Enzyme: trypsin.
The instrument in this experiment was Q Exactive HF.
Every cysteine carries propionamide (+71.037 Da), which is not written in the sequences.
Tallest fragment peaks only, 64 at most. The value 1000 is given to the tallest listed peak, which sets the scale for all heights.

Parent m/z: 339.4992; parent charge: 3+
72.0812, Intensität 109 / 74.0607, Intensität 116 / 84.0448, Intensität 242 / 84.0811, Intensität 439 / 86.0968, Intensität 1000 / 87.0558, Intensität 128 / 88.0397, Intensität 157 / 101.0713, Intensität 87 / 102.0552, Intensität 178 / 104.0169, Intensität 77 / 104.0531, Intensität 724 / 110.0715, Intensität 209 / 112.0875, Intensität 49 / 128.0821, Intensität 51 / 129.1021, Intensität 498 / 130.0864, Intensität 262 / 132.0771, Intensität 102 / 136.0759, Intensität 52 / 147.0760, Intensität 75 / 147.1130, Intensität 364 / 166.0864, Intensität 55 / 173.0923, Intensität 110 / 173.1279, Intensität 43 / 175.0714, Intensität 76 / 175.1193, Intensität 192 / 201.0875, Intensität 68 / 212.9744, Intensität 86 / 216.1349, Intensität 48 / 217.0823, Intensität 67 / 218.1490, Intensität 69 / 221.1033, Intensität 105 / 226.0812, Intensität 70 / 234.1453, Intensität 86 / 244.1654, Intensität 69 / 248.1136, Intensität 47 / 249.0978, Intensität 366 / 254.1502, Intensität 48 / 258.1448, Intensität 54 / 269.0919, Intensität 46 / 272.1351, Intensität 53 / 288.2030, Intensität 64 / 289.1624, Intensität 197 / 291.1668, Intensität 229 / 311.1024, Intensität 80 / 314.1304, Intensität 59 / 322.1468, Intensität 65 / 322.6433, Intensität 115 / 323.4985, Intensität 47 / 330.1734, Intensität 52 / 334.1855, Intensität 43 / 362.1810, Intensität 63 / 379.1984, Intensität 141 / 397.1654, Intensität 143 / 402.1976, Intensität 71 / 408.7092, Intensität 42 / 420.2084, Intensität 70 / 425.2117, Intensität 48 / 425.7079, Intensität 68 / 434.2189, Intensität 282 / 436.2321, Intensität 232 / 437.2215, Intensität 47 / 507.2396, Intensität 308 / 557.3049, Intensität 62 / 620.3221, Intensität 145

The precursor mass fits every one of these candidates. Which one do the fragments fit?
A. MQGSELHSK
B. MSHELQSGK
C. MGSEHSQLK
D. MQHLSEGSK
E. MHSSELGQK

Answer: D, MQHLSEGSK.

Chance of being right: 99%
Explained peaks: [(74.0607, "y1(2+)"), (84.0448, "imm E-H2O"), (84.0811, "imm K-NH3"), (86.0968, "imm L/I"), (101.0713, "imm Q"), (102.0552, "imm E"), (104.0531, "imm M"), (110.0715, "imm H"), (129.1021, "y1-H2O"), (130.0864, "y1-NH3"), (147.1130, "y1"), (216.1349, "y2-H2O"), (217.0823, "int(SE)"), (234.1453, "y2"), (291.1668, "y3"), (379.1984, "y7(2+)"), (397.1654, "b3"), (402.1976, "y4-H2O"), (420.2084, "y4"), (434.2189, "y8-H2O(2+)"), (507.2396, "y5"), (620.3221, "y6")]